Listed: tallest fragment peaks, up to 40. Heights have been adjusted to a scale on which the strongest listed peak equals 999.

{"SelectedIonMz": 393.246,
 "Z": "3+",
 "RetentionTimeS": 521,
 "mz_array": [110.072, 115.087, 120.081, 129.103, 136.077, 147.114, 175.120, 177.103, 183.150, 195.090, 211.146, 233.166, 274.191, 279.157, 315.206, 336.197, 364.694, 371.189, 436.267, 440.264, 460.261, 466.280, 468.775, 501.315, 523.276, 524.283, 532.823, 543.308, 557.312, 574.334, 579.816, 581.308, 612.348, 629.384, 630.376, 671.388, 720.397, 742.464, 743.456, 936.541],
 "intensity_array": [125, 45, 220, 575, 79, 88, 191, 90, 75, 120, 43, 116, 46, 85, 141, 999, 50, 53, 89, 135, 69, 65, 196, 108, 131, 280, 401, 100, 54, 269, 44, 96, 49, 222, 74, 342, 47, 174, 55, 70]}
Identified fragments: [(175.12, "y1 +R"), (274.19, "y2 +V"), (501.32, "y4 +NI"), (629.38, "y5 +Q"), (742.46, "y6 +I"), (440.26, "y7(2+) +H"), (936.54, "y8 +G"), (468.78, "y8(2+)"), (532.82, "y9(2+) +K"), (436.27, "b4"), (612.35, "y5-17"), (460.26, "y8-17(2+)"), (110.07, "Imm-H")]
Best match: IKGHIQNIVR
Confidence: 99%
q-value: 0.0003
Source protein: Cyclic nucleotide-binding protein (C3Y92_13205, A0A4P6HLU7)
Precursor neutral mass: 1176.716 Da
Order not fixed by the main ion series: N7-I8

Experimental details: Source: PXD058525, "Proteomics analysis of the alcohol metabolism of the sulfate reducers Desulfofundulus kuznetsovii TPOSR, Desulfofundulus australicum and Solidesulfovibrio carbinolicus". Label-free proteomics of sulfate-reducing bacteria grown on different alcohols as electron donors, with lactate as a non-alcohol control, to identify the alcohol dehydrogenases and aldehyde oxidoreductases used. Desulfofundulus kuznetsovii TPOSR was grown on methanol, ethanol, propanediols, butanol, pentanol and heptanol, with and without cobalt and vitamin B12. Desulfofundulus australicum and Solidesulfovibrio carbinolicus were grown on methanol, ethanol and lactate, in biological triplicates. Sample details: material: cells; genotype: wild type; treatment: electron donor: ethanol; dose: 20 mM; medium: sulfate basal medium with cobalt and vitamin B12; time: mid-exponential phase. Protease used: trypsin. For these measurements the instrument was Orbitrap Exploris 480 and fragmentation was done by HCD.